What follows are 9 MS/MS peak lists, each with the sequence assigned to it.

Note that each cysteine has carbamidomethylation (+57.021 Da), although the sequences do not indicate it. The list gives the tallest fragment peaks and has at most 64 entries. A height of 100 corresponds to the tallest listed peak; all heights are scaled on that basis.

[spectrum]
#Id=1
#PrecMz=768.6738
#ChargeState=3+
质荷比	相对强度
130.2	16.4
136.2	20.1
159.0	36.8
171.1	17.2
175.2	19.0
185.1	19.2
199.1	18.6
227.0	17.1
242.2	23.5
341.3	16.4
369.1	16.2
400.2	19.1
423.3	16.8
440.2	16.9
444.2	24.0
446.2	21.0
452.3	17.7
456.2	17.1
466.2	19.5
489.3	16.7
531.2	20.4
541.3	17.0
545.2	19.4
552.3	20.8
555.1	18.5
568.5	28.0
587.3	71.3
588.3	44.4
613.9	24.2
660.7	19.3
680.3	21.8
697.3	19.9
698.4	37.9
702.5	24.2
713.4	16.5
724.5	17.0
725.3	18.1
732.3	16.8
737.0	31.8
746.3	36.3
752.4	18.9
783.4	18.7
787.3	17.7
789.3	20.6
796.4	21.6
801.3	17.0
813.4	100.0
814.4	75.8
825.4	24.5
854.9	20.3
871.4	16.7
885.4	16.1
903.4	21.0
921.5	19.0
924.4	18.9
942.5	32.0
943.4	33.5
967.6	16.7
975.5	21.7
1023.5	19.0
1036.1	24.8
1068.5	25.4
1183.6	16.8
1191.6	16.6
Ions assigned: 813.4 [y7]; 587.3 [y5]; 159.0 [imm W]; 746.3 [b12++]; 942.5 [y8]; 796.4 [y7-NH3]; 446.2 [b4]; 175.2 [y1]; 924.4 [y8-H2O]; 171.1 [b2-H2O]
Rank 1: STQETWDDNWVEPEPVESR
Chance of being right: 0.90
Close rivals: n/a
Modified residues: none
Theoretical neutral mass: 2302.9978 Da
Order not fixed by the main ion series: S1-E4, T5-V11, P13-E14, P15-S18

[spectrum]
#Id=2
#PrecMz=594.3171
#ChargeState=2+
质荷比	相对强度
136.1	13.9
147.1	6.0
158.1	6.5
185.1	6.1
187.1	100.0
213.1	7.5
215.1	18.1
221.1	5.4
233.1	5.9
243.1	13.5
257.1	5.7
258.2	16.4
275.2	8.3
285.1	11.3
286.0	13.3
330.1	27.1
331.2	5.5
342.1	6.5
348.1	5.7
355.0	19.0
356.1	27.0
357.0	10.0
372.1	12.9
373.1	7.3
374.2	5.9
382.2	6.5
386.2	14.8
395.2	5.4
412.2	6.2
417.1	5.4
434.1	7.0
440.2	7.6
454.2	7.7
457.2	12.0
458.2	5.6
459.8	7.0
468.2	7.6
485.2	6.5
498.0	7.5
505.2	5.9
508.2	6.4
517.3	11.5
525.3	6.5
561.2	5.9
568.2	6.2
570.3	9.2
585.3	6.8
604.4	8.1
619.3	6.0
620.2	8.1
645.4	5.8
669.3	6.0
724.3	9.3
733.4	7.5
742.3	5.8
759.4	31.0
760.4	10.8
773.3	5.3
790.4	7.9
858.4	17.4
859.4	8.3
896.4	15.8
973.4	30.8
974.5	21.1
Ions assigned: 187.1 [a2]; 759.4 [y6]; 973.4 [y8]; 330.1 [b3]; 974.5 [y8 M+1]; 215.1 [b2]; 858.4 [y7]; 258.2 [y2-NH3]; 896.4 [b8-NH3]; 386.2 [y3-H2O]; 517.3 [y4]; 760.4 [y6 M+1]; 275.2 [y2]; 859.4 [y7 M+1]; 585.3 [prec-H2O++]; 525.3 [b5-H2O]; 147.1 [y1]; 645.4 [y5]; 742.3 [y6-NH3]; 257.1 [y2-H2O]
Rank 1: TLDVNQIEQK
Chance of being right: 0.99
Close rivals: n/a
Modified residues: none
Theoretical neutral mass: 1186.6194 Da
Order not fixed by the main ion series: T1-L2, I7-E8

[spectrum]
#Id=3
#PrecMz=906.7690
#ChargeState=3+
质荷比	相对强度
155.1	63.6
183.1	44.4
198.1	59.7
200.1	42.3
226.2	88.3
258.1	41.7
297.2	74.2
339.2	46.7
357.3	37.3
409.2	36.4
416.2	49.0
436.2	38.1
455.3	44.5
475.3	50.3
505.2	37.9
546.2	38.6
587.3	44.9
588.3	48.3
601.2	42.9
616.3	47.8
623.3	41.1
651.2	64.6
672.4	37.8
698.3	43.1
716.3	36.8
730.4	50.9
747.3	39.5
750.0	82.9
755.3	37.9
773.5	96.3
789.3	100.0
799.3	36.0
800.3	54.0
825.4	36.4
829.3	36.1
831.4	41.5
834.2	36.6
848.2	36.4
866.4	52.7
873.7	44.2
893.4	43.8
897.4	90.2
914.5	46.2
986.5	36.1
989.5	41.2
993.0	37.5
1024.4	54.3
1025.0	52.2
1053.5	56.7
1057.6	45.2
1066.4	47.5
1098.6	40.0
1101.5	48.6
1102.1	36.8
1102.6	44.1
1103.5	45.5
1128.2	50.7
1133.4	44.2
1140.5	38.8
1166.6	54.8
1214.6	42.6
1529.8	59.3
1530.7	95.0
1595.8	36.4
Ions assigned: 651.2 [y5]; 1053.5 [y8]; 1166.6 [y9]; 1024.4 [y18++]; 866.4 [y14++]; 1133.4 [y20++]; 893.4 [y7]; 672.4 [b7]
Rank 1: LDPGAAFGTGTHPTTQLCLESLEM[Oxidation]R
Chance of being right: 0.90
Close rivals: n/a
Modified residues: oxidation on M24
Theoretical neutral mass: 2717.2789 Da
Order not fixed by the main ion series: L1-A5, A6-F7, G8-T11, H12-Q16, L19-E20, S21-R25

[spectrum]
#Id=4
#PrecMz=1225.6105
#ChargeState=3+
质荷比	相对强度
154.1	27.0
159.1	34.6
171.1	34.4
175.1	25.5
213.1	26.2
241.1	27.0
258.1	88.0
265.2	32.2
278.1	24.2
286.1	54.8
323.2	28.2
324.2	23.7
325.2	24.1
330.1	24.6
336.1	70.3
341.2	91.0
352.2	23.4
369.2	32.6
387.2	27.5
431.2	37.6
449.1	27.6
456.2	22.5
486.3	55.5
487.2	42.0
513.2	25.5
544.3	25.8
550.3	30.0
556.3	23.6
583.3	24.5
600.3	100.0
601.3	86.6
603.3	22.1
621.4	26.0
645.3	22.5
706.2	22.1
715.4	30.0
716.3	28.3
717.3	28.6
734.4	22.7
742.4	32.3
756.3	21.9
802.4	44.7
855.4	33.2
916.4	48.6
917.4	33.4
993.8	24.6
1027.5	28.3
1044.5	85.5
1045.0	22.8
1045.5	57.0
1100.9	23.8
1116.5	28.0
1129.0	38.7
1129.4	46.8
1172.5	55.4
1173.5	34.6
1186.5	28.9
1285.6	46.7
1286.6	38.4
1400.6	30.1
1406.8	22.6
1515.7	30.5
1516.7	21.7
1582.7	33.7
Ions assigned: 600.3 [y5]; 258.1 [a2]; 1044.5 [y9]; 486.3 [y4]; 1172.5 [y10]; 286.1 [b2]; 916.4 [y8]; 1285.6 [y11]; 802.4 [y7]; 1129.0 [y20++]; 1286.6 [y11 M+1]; 159.1 [imm W]; 1173.5 [y10 M+1]; 917.4 [y8 M+1]; 369.2 [b3-H2O]; 1515.7 [y13]; 1400.6 [y12]; 550.3 [b4]; 715.4 [y6]; 1186.5 [b21-H2O++]; 717.3 [b6-NH3]; 1027.5 [y9-NH3]; 387.2 [b3]; 621.4 [b5]; 175.1 [y1]; 993.8 [y17++]; 583.3 [y5-NH3]; 1100.9 [y19++]; 734.4 [b6]; 603.3 [b5-H2O]; 1516.7 [y13 M+1]
Rank 1: WVTYALIEAEELGITQENVDDLKQNSDNPTIR
Chance of being right: 0.99
Close rivals: n/a
Modified residues: none
Theoretical neutral mass: 3673.8111 Da
Order not fixed by the main ion series: W1-V2, I7-L12, I14-T15, Q16-V19, P29-I31

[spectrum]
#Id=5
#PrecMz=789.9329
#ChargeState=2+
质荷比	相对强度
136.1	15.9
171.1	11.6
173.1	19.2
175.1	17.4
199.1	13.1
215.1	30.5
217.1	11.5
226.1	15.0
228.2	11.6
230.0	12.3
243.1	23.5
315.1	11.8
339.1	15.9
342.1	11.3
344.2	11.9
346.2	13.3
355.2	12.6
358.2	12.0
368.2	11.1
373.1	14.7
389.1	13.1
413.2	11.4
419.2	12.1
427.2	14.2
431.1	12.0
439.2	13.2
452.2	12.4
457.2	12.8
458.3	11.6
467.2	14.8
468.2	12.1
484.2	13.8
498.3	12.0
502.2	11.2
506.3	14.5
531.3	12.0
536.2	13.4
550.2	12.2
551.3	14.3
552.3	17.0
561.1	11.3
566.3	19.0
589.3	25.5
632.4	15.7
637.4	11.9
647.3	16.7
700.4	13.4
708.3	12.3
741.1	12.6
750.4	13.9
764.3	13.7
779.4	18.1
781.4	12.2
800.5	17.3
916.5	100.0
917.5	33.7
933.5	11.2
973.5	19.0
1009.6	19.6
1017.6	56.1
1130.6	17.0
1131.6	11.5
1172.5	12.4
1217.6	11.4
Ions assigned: 916.5 [y8]; 1017.6 [y9]; 917.5 [y8 M+1]; 215.1 [b2]; 175.1 [y1]; 1130.6 [y10]; 506.3 [y4]; 700.4 [y6-H2O]; 419.2 [y3]; 431.1 [b4-H2O]; 344.2 [b3-H2O]; 1131.6 [y10 M+1]; 1217.6 [y11]
Rank 1: LTM[Oxidation]SLTPTLVSMLR
Chance of being right: 0.99
Close rivals: n/a
Modified residues: oxidation on M3
Theoretical neutral mass: 1577.8521 Da
Order not fixed by the main ion series: L1-T2, P7-V10, M12-L13

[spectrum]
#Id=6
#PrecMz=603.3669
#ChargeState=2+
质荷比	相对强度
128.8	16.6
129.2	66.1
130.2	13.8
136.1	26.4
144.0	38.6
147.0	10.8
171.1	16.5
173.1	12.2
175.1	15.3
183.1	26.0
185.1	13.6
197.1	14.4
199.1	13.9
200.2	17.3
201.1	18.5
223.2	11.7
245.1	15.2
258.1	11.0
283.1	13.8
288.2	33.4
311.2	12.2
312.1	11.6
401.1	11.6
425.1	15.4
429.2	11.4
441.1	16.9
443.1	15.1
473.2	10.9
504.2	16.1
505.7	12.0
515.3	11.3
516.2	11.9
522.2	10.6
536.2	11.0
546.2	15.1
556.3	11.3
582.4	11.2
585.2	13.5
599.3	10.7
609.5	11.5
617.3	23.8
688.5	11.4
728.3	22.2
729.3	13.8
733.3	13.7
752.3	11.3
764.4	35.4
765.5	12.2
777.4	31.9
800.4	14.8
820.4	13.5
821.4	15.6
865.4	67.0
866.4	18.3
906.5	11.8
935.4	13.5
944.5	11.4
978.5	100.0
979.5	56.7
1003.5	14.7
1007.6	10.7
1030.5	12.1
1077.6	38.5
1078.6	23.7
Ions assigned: 978.5 [y8]; 865.4 [y7]; 979.5 [y8 M+1]; 1077.6 [y9]; 764.4 [y6]; 288.2 [y2]; 617.3 [y5]; 1078.6 [y9 M+1]; 866.4 [y7 M+1]; 200.2 [a2]; 504.2 [y4]; 175.1 [y1]; 765.5 [y6 M+1]
Rank 1: KVLTFLSELR
Chance of being right: 0.99
Close rivals: n/a
Modified residues: none
Theoretical neutral mass: 1204.7180 Da
Order not fixed by the main ion series: S7-E8

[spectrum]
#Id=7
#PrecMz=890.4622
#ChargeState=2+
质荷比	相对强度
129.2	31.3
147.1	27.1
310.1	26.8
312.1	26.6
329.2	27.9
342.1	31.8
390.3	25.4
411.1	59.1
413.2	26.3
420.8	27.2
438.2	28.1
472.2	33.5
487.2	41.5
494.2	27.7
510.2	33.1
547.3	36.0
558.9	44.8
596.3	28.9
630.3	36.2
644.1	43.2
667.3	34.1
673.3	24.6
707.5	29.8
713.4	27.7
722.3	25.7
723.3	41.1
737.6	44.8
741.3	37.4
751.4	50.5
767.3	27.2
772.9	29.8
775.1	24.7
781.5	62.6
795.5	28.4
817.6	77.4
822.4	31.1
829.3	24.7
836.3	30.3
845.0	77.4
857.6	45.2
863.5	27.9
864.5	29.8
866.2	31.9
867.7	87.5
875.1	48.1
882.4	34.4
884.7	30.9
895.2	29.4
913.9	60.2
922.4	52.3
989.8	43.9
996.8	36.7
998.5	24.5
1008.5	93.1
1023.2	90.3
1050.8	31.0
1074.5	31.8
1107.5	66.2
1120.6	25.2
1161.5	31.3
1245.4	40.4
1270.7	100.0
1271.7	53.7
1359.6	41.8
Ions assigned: 1270.7 [y12]; 1008.5 [y10]; 1107.5 [y11]; 411.1 [b4 or y3]; 1271.7 [y12 M+1]; 723.3 [y7]; 510.2 [b5]; 822.4 [y8]; 795.5 [y15-H2O++]; 310.1 [b3]; 312.1 [y2]; 829.3 [b8]; 673.3 [b6]
Rank 1: GDHTVYVGEVIAAGVHR
Chance of being right: 0.99
Close rivals: n/a
Modified residues: none
Theoretical neutral mass: 1778.9064 Da
Order not fixed by the main ion series: G1-H3, T4-V5, I11-V15, H16-R17

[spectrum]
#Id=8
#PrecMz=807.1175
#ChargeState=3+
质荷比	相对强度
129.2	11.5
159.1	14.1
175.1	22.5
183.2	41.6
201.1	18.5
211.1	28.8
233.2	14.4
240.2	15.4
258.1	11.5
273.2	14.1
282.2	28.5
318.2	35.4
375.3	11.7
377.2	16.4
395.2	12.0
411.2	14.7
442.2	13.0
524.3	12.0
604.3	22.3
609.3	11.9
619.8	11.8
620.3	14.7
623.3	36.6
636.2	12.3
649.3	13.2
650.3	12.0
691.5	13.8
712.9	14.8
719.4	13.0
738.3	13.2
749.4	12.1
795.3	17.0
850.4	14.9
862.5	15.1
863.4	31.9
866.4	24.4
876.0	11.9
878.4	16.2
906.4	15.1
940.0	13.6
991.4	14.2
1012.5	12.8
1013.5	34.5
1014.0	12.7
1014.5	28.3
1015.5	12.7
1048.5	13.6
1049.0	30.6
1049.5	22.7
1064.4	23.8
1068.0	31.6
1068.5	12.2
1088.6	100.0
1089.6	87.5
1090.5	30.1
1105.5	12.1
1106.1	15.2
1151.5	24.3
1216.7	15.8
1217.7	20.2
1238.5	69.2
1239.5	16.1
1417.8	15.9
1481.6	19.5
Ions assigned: 1088.6 [y9]; 1089.6 [y9 M+1]; 183.2 [a2]; 1013.5 [y17++]; 1049.0 [y18++]; 211.1 [b2]; 175.1 [y1]; 377.2 [b4-H2O]; 1216.7 [y10]; 862.5 [y7]; 991.4 [y8]; 940.0 [y16++]; 636.2 [y5]; 1105.5 [y19++]; 749.4 [y6]; 524.3 [b5-H2O]; 395.2 [b4]; 609.3 [y10++]; 375.3 [y3]
Rank 1: IPIAFGYIQAEKPELINFTVR
Chance of being right: 0.99
Close rivals: n/a
Modified residues: none
Theoretical neutral mass: 2418.3311 Da
Order not fixed by the main ion series: I1-P2, G6-E11, N17-F18, T19-V20

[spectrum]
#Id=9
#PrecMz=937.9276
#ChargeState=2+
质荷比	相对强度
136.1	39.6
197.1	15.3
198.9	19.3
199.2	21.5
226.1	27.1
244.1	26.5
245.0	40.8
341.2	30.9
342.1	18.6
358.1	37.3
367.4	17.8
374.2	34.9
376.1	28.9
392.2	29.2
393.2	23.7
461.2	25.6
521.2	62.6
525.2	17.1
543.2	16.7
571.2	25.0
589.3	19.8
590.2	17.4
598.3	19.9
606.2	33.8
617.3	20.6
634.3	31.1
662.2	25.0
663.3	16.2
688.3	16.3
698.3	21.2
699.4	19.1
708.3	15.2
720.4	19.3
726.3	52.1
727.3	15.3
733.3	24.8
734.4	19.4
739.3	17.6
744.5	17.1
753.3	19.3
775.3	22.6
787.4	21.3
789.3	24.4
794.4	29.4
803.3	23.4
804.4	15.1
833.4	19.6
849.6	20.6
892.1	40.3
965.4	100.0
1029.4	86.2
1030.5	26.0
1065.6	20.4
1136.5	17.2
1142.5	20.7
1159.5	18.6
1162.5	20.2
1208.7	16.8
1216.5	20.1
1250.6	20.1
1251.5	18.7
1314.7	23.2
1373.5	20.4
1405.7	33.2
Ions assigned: 1029.4 [y9]; 521.2 [b4]; 374.2 [b3-H2O]; 634.3 [b5]; 392.2 [b3]; 1030.5 [y9 M+1]; 733.3 [b6]; 803.3 [y7]; 1142.5 [y10]; 804.4 [y7 M+1]
Rank 1: EFDEIVIPENM[Oxidation]THPST
Chance of being right: 0.90
Close rivals: n/a
Modified residues: oxidation on M11
Theoretical neutral mass: 1873.8404 Da
Order not fixed by the main ion series: E1-D3, P8-E9, N10-T16

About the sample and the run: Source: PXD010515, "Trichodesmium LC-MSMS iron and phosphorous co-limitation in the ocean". The origin of the sample is Trichodesmium erythraeum IMS101. The sample: strain: IMS101. Peptides were generated by digestion with trypsin. Data were collected on Orbitrap Fusion. Expect fragment mass errors of up to 0.5 m/z.